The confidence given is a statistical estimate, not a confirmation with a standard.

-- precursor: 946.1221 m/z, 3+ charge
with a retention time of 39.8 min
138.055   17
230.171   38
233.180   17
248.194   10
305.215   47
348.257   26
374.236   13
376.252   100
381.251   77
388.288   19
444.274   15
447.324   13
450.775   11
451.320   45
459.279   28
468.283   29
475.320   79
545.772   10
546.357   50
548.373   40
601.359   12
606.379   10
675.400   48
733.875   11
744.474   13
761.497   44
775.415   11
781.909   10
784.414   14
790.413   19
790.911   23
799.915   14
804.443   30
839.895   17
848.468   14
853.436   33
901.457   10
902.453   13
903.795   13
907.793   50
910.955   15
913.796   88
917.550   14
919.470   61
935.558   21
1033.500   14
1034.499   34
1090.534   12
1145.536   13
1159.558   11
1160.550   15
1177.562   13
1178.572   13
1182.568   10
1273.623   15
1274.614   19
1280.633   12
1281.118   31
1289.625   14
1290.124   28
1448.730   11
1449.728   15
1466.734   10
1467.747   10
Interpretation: (+304.21)-AVAEEDNGS(+79.97)IGEETDSSPGRK(+304.21)
Confidence in the match: toss-up, 50%
Next best: (+304.21)-AVAEEDNGSIGEETDSS(+79.97)PGRK(+304.21) (long shot, 35%); (+304.21)-AVAEEDNGSIGEET(+79.97)DSSPGRK(+304.21) (long shot, 5%); (+304.21)-AVAEEDNGSIGEETDS(+79.97)SPGRK(+304.21) (long shot, 5%)
Neutral mass: 2835.344 Da
Fragment assignments for the first candidate: y(1) (451.32), y(4) (761.50), y(4)++ (381.25), y(6) (935.56), y(6)++ (468.28), y(11) (1466.73), y(11)++ (733.88), y(12)++ (790.41), b(1) (376.25), b(2) (475.32), b(3) (546.36), b(4) (675.40), b(5) (804.44), b(6) (919.47), b(8) (1090.53), y(4)-NH3 (744.47), y(6)-H2O (917.55), y(6)-H2O++ (459.28), y(11)-H2O (1448.73), y(12)-NH3++ (781.91), y(14)-H3PO4++ (853.44), b(6)-H2O (901.46), b(9)-H3PO4 (1159.56), a(1) (348.26), a(2) (447.32), tag ion (305.22), y(12)++ isotope (790.91), y(11)-H2O isotope (1449.73), y(11) isotope (1467.75)

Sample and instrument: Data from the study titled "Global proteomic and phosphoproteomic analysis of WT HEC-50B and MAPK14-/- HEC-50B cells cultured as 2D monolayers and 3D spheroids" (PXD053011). The analysed material came from Homo sapiens. The digestion used trypsin. Acquisition: HCD on Orbitrap Exploris 480.